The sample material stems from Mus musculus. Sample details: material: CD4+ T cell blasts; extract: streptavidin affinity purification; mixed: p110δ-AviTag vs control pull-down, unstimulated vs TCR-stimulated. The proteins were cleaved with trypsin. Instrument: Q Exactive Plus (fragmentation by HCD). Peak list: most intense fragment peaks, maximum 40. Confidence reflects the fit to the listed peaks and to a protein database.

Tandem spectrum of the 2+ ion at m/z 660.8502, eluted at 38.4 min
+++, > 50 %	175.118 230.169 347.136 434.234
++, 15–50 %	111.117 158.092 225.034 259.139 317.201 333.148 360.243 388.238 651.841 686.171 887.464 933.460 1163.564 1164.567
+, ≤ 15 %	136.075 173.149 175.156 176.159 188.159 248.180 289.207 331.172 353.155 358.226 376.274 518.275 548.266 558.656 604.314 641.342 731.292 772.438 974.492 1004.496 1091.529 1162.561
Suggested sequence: (+229.16)-SAPSSLDSATR [0.99]
Modified residues: a TMT 6/10/11-plex tag on the N-terminus
Elemental formula: C51[13C]4H94N15[15N]O21
Share of listed intensity explained: 59%
Bonds covered: 6 of 10
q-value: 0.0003
Protein match: Serine/threonine-protein phosphatase 6 regulatory subunit 1 (Ppp6r1, Q7TSI3)
Location: 793-803
Protein's organism: Mus musculus
Observed mass: 1319.686 Da
Residues the ladder does not order: P3-L6, A9-T10
Peak annotations: 158.092: y1-NH3, 175.118: y1, 230.169: whole tag, 259.139: y2-NH3, 289.207: a1, 317.201: b1, 360.243: a2, 388.238: b2, 434.234: y4, 641.342: b5-H2O, 651.841: parent-H2O++, 772.438: b6, 887.464: b7, 933.460: y9, 974.492: b8, 1004.496: y10